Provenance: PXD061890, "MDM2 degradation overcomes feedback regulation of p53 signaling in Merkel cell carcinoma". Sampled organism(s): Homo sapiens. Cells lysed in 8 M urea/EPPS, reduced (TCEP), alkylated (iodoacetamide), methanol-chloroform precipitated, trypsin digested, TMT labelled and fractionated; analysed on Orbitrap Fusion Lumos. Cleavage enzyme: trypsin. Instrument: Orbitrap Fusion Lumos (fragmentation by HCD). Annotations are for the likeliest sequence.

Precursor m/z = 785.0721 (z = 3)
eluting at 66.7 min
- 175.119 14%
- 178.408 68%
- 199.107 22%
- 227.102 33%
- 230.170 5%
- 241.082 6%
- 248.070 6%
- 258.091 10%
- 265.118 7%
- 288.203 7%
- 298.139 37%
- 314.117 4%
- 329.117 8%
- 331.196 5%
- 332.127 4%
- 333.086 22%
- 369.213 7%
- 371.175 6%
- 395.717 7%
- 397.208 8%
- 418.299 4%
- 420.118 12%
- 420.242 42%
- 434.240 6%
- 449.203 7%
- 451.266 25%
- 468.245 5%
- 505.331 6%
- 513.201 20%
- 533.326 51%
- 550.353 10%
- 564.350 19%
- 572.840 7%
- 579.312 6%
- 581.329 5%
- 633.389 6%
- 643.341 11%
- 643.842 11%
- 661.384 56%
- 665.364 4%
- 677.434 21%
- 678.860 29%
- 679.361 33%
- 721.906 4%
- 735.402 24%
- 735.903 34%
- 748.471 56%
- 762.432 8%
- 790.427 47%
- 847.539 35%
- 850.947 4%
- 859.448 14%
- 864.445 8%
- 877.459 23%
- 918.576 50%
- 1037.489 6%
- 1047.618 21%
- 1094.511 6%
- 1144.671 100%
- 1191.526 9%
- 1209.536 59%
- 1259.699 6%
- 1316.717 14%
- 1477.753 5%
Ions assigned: 175.119 [y1] | 199.107 [PE-CO internal] | 227.102 [PE internal] | 248.070 [SC[+57.0215] internal] | 288.203 [y2] | 298.139 [PEA internal] | 333.086 [C[+57.0215]GD internal] | 397.208 [PEAV internal] | 420.118 [SC[+57.0215]GD internal] | 420.242 [b1] | 434.240 [y3-NH3] | 451.266 [y3] | 468.245 [PEAVA internal] | 505.331 [a2] | 533.326 [b2] | 564.350 [y4] | 572.840 [y10(2+)] | 581.329 [PEAVAL internal] | 633.389 [a3] | 661.384 [b3] | 677.434 [y5] | 748.471 [y6] | 762.432 [a4] | 790.427 [b4] | 847.539 [y7] | 859.448 [b5-H2O] | 877.459 [b5] | 918.576 [y8] | 1037.489 [b6] | 1047.618 [y9] | 1094.511 [b7] | 1144.671 [y10] | 1191.526 [b8-H2O] | 1209.536 [b8] | 1259.699 [y11] | 1316.717 [y12]
Likeliest peptide: [+304.2071]-DIQESC[+57.0215]GDPEAVALIYLR
Est. probability: 0.99
Modifications: a TMTpro tag on the N-terminus and carbamidomethylation on C6; Elemental formula: C96[13C]7H166N24[15N]2O34S; Error: -0.5 ppm; Share of listed intensity explained: 71%; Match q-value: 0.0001; Source protein: Pleckstrin homology domain-containing family H member 3 (PLEKHH3, Q7Z736); Protein positions: 214-231; Precursor neutral mass: 2352.194 Da